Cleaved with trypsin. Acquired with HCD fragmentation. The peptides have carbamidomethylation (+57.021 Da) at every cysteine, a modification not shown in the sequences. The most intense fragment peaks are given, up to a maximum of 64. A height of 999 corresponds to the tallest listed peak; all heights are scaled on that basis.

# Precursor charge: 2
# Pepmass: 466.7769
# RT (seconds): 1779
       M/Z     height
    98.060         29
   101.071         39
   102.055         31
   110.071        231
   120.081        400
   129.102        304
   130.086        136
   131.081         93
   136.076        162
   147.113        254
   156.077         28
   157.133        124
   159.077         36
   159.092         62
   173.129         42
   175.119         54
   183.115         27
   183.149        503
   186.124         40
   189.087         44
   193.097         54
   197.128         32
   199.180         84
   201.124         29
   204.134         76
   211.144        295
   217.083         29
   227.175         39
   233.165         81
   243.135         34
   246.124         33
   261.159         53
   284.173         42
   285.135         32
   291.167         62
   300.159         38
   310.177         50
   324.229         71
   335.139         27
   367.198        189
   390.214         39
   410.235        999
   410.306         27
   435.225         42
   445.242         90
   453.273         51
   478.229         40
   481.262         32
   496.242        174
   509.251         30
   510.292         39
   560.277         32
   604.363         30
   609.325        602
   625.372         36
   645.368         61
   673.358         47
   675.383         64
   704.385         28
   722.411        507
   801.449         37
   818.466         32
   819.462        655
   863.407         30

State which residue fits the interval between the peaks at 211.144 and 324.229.
Observed difference: 113.085. Matching residue: leucine or isoleucine (L/I). Residue mass: 113.084.

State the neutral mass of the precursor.
(m/z − 1.00728) × 2 = 931.539 Da.

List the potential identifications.
  IPLLEGYK, 99%

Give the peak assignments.
102.055	imm E
129.102	y1-H2O
130.086	y1-NH3
136.076	imm Y
147.113	y1
183.149	a2
199.180	internal LL-CO
211.144	b2
227.175	internal LL
243.135	internal LE
310.177	y2
324.229	b3
367.198	y3
410.235	y7 2+
453.273	internal PLLE
478.229	y4-H2O
496.242	y4
510.292	internal PLLEG
609.325	y5
673.358	internal PLLEGY
722.411	y6
801.449	y7-H2O
819.462	y7

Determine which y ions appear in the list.
y1, y2, y3, y4, y5, y6 and y7.

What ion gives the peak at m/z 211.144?
Peak at m/z 211.144, assigned b2: the first 2 residues (IP), charge 1+.

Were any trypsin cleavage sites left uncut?
It has none.